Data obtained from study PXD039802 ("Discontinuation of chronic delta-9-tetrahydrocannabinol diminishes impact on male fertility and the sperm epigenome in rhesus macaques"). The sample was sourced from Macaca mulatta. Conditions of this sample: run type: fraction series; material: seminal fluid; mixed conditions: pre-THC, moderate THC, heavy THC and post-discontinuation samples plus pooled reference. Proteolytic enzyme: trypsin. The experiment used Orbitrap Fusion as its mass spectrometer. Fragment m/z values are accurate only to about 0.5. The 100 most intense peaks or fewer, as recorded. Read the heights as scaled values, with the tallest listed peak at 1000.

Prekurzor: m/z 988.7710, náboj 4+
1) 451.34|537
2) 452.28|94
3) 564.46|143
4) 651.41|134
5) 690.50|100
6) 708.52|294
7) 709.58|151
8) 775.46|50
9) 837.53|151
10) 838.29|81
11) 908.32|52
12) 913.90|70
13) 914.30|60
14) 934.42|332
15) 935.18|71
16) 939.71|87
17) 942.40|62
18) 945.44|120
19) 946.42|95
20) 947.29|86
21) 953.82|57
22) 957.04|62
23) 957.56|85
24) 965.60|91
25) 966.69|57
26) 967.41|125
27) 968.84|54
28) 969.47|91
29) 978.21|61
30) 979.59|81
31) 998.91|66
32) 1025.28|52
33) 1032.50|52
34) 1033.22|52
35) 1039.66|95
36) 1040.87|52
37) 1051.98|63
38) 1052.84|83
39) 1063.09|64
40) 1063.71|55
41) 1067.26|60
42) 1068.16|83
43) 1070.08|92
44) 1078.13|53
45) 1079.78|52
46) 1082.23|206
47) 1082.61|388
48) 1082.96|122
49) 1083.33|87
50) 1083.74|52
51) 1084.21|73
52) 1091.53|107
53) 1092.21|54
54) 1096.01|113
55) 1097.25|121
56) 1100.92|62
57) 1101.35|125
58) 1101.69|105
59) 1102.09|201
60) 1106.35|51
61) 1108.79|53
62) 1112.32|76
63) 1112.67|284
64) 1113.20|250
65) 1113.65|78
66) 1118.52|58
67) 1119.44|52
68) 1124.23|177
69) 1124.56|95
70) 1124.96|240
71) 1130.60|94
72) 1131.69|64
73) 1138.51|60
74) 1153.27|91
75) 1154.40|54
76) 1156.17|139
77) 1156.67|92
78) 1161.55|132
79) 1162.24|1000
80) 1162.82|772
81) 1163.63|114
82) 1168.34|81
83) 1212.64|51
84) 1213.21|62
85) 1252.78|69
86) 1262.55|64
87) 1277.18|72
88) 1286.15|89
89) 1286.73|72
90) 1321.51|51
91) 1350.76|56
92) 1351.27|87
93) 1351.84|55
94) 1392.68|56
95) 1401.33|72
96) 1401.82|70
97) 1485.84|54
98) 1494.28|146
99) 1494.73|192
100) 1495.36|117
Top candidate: (+304.21)-MLLADQGQSWK(+304.21)EEVVTM(+15.99)ETWQEGSLK(+304.21), probability 0.99
Modified residues: a TMTpro tag on the N-terminus, a TMTpro tag on K11, oxidation on M17 and a TMTpro tag on K26 | Molecular formula: C156[13C]21H282N36[15N]6O54S2 | Calculated mass: 3951.0580 Da | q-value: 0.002 | Measured neutral mass: 3951.055 Da | Residues the ladder does not order: M1-Q8, S9-K11
Assignments: 451.34 y(1), 452.28 y(1) 13C, 564.46 y(2), 651.41 y(3), 690.50 y(4)-H2O, 708.52 y(4), 709.58 y(4) 13C, 837.53 y(5), 934.42 b(11)(2+), 965.60 y(6), 966.69 y(6) 13C, 1063.09 b(13)(2+), 1112.67 b(14)(2+), 1153.27 b(15)-H2O(2+), 1161.55 b(8), 1162.24 b(15)(2+), 1212.64 b(16)(2+), 1252.78 y(8), 1286.15 b(17)(2+), 1350.76 b(18)(2+), 1401.33 b(19)(2+), 1494.73 b(20)(2+)